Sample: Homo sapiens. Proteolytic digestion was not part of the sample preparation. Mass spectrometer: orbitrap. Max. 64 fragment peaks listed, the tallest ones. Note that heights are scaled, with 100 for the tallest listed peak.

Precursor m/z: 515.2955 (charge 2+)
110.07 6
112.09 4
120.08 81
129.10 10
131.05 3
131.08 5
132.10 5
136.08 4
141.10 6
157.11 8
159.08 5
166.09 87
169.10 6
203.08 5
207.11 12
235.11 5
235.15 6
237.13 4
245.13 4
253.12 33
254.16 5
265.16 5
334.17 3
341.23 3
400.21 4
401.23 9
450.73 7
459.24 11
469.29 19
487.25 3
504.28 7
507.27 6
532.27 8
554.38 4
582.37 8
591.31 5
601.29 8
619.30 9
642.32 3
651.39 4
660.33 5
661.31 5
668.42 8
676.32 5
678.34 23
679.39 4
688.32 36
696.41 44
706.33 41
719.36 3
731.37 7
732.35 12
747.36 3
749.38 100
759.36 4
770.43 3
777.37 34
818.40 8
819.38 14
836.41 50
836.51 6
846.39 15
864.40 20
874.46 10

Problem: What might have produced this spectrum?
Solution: RAIQINPAF, probability 99%

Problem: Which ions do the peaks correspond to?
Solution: {"166.09": "y1", "334.17": "y3", "341.23": "b3", "469.29": "b4", "235.15": "b4++", "582.37": "b5", "696.41": "b6", "679.39": "b6-NH3", "554.38": "a5", "668.42": "a6", "112.09": "R-NH3 immonium", "120.08": "F immonium"}

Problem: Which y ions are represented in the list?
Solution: y1 and y3.